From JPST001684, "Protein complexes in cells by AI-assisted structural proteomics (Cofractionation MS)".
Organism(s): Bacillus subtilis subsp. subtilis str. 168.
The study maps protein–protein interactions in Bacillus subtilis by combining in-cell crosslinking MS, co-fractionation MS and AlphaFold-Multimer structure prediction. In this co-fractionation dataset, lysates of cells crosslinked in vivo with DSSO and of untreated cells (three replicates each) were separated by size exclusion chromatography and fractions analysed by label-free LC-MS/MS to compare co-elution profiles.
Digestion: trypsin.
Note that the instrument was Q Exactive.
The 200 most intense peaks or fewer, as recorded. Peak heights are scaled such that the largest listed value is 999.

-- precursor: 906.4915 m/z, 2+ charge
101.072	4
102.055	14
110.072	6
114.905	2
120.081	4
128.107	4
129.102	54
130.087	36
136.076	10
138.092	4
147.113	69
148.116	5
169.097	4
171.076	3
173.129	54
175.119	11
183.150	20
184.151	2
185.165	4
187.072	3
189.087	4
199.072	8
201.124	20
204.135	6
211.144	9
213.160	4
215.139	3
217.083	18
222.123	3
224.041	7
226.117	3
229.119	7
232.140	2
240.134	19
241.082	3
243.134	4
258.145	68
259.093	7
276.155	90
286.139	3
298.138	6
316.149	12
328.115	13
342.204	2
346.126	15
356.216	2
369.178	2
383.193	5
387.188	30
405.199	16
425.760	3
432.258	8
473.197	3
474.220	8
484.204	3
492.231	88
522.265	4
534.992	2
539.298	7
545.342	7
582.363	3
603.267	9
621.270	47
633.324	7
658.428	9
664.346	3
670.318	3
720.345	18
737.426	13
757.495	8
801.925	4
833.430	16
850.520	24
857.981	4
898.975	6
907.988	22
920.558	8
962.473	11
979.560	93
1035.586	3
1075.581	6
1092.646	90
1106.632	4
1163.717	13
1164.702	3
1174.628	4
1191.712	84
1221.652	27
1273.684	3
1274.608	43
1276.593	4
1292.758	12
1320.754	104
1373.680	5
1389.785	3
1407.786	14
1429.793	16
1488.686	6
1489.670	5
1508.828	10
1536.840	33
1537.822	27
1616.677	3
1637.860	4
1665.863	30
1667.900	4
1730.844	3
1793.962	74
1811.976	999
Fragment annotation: 147.113 = y1 +K, 276.155 = y2 +E, 405.199 = y3 +E, 492.231 = y4 +S, 621.270 = y5 +E, 720.345 = y6 +V, 833.430 = y7 +L, 962.473 = y8 +E, 1174.628 = y10 +VI, 1273.684 = y11 +V, 1429.793 = y12 +R, 211.144 = b2 +PL, 383.193 = b4 +GD, 539.298 = b5 +R, 737.426 = b7 +VV, 850.520 = b8 +I, 425.760 = b8^2, 979.560 = b9 +E, 1092.646 = b10 +L, 1191.712 = b11 +V, 1320.754 = b12 +E, 1407.786 = b13 +S, 1536.840 = b14 +E, 1665.863 = b15 +E, 129.102 = y1-18, 130.087 = y1-17, 258.145 = y2-18, 387.188 = y3-18, 474.220 = y4-18, 603.267 = y5-18, 522.265 = b5-17, 1389.785 = b13-18, 183.150 = a2, 1163.717 = a11, 1292.758 = a12, 1508.828 = a14, 1811.976 = precursor, 185.165 = internal-VI-28, 189.087 = internal-ES-28, 199.072 = internal-ES-18, 201.124 = internal-VE-28, 213.160 = internal-VI, 215.139 = internal-IE-28, 217.083 = internal-ES, 229.119 = internal-VE, 241.082 = internal-EE-18, 243.134 = internal-IE, 259.093 = internal-EE, 286.139 = internal-LGD, 298.138 = internal-VES-18, 316.149 = internal-VES, 328.115 = internal-ESE-18, 342.204 = internal-VIE, 346.126 = internal-ESE, 356.216 = internal-IEL, 102.055 = imm E, 148.116 = y1 M+1, 184.151 = a2 M+1
Shortlist:
- PLGDRVVIELVESEEK	secure
Mods: none
Monoisotopic mass: 1810.9676 Da
Mass error: +0.4 ppm
Intensity explained: 83%
Bond coverage: 13 of 15
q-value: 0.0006
Species: Bacillus subtilis